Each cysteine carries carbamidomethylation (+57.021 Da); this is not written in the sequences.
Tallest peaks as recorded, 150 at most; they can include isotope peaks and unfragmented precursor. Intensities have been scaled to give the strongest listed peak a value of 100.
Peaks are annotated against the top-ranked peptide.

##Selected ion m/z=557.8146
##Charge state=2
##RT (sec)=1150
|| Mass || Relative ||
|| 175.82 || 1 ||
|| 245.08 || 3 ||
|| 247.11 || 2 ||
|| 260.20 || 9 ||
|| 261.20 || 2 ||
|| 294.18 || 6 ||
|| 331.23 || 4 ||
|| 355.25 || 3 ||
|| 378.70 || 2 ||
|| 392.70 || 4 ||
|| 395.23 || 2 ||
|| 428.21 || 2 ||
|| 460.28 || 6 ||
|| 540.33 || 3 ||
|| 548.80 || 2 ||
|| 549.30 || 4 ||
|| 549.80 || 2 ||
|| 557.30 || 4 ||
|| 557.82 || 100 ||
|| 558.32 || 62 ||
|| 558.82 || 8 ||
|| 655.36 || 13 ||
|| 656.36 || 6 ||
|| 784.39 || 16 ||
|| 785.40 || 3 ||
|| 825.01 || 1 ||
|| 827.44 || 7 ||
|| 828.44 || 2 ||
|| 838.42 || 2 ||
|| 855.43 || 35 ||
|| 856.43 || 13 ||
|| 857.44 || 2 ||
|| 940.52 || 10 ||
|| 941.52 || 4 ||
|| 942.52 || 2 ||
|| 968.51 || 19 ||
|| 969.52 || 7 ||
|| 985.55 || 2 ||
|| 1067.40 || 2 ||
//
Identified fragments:
DE internal: 245.08
y(2)+: 260.20
y(2)+ 13C: 261.20
y(3)+: 331.23
b(3)+: 355.25
b(7)++: 392.70
b(8)++: 428.21
y(4)+: 460.28
b(5)+: 540.33
precursor-H2O++: 548.80
precursor-NH3++: 549.30
precursor-NH3++ 13C: 549.80
precursor++: 557.82
precursor++ 13C: 558.32
precursor++ 13C2: 558.82
b(6)+: 655.36
b(6)+ 13C: 656.36
b(7)+: 784.39
b(7)+ 13C: 785.40
a(8)+: 827.44
a(8)+ 13C: 828.44
b(8)+: 855.43
b(8)+ 13C: 856.43
b(8)+ 13C2: 857.44
a(9)+: 940.52
a(9)+ 13C: 941.52
a(9)+ 13C2: 942.52
b(9)+: 968.51
b(9)+ 13C: 969.52
Rank 1: RVVGQDEAIK, near certain, 99%
Theoretical neutral mass: 1113.6142 Da
Explained intensity: 94%
Bond coverage: 6 of 9
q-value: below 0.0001
Protein: ATP-dependent Clp protease (clpC, O67325)
Location: 502-511
Protein's organism: Aquifex aeolicus
Measured neutral mass: 1113.615 Da
Residues the ladder does not order: R1-V3, G4-Q5

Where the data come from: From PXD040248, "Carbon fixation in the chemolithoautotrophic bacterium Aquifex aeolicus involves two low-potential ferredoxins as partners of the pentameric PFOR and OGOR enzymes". The sample derives from Aquifex aeolicus. Conditions of this sample: strain: VF5; material: cells; medium: SME mineral medium with thiosulfate under H2/CO2; time: late exponential phase; extract: total protein extract (5% SDS), S-Trap digestion. Proteins were subjected to digestion with trypsin. The instrument in this experiment was Q Exactive; ions were fragmented by HCD.